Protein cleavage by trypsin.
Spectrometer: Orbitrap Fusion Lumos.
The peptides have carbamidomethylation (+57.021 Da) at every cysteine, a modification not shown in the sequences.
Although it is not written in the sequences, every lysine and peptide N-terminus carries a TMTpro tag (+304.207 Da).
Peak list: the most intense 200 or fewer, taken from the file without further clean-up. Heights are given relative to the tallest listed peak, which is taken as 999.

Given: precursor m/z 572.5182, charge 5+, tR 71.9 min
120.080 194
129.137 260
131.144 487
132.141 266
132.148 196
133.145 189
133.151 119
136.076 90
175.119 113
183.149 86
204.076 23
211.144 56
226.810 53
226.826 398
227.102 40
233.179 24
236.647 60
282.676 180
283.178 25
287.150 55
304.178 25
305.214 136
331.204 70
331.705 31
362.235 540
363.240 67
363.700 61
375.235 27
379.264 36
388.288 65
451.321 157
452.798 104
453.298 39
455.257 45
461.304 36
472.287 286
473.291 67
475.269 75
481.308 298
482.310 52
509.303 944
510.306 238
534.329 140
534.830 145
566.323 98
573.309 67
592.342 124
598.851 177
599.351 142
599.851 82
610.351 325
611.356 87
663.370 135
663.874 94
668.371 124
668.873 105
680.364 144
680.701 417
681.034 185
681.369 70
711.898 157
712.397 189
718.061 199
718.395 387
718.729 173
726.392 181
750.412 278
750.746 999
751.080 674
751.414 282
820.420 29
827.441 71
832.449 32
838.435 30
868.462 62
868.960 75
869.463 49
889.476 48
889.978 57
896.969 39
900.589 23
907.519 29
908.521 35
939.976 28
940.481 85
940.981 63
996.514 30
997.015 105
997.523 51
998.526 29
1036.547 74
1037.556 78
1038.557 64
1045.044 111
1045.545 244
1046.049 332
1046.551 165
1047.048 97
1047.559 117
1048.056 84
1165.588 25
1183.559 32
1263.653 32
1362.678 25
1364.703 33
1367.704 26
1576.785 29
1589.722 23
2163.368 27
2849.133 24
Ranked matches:
#1 GFTPLFRPDTPEEYKPTVR (prob. 0.99)
PTMs: only the fixed ones | Chemical formula: C120[13C]14H206N28[15N]4O36 | Calculated monoisotopic mass: 2857.5624 Da | Bond coverage: 15 of 18 | Observed mass: 2857.555 Da
Peak labels:
120.08	F immonium
129.14	reporter
131.14	reporter
132.14	reporter
132.15	reporter
133.15	reporter
133.15	reporter
136.08	Y immonium
175.12	y1
183.15	internal-PL-CO
211.14	internal-PL
227.10	internal-PE
236.65	y4++
304.18	internal-FR
305.21	whole tag
362.24	b1
363.24	b1 isotope
375.24	y3
452.80	y5++
453.30	y5++ isotope
455.26	y4-NH3
472.29	y4
473.29	y4 isotope
481.31	a2
482.31	a2 isotope
509.30	b2
510.31	b2 isotope
534.33	y6++
534.83	y6++ isotope
592.34	b3-H2O
598.85	y7++
599.35	y7++ isotope
599.85	y7++ 2nd isotope
610.35	b3
611.36	b3 isotope
663.37	y8++
663.87	y8++ isotope
668.37	b9++
668.87	b9++ isotope
680.36	y14+++
711.90	y9++
712.40	y9++ isotope
718.06	y15+++
718.40	y15+++ isotope
718.73	y15+++ 2nd isotope
726.39	internal-PLFRPD
750.41	y16+++
868.46	y12++
868.96	y12++ isotope
869.46	y12++ 2nd isotope